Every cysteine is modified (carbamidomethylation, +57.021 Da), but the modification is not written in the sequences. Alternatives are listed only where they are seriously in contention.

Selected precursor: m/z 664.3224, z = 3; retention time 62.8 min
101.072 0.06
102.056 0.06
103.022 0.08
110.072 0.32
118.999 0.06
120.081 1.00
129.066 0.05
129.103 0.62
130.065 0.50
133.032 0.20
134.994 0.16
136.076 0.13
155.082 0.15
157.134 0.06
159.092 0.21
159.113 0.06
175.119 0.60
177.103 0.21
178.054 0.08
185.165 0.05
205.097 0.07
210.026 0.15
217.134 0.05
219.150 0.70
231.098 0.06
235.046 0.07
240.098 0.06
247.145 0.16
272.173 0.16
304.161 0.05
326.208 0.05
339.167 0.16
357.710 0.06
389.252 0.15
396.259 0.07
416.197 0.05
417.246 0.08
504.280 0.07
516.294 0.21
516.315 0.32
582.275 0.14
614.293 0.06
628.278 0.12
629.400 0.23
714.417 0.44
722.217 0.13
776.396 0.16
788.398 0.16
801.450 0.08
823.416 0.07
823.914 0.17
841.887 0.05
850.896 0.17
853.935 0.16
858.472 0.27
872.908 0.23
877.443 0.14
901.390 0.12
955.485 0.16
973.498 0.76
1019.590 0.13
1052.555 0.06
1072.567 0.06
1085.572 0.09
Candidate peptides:
1. QMGVTEWSVN[+0.9840]GSPIDTLR, probability 0.99
PTMs: deamidation on N10
Monoisotopic mass: 1989.9466 Da
Intensity explained: 28%
Bonds covered: 9 of 17
Taxon: Homo sapiens
Neutral mass: 1989.945 Da
Assigned peaks: [(101.072, "a1"), (102.056, "imm E"), (159.092, "imm W"), (175.119, "y1"), (357.710, "y6++"), (389.252, "y3"), (416.197, "b4"), (504.280, "y4"), (628.278, "b6-H2O"), (714.417, "y6"), (801.450, "y7"), (858.472, "y8"), (901.390, "b8-H2O"), (955.485, "y9-H2O"), (973.498, "y9"), (1072.567, "y10")]

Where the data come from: Species of origin: Homo sapiens. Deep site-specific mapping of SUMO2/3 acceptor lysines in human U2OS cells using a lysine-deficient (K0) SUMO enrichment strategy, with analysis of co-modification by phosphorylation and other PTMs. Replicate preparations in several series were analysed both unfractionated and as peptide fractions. Recorded for this sample: strain: U2OS; material: cells; method: Q Exactive HF; fraction: F2. Protein digestion was performed with trypsin. Dissociation method: HCD.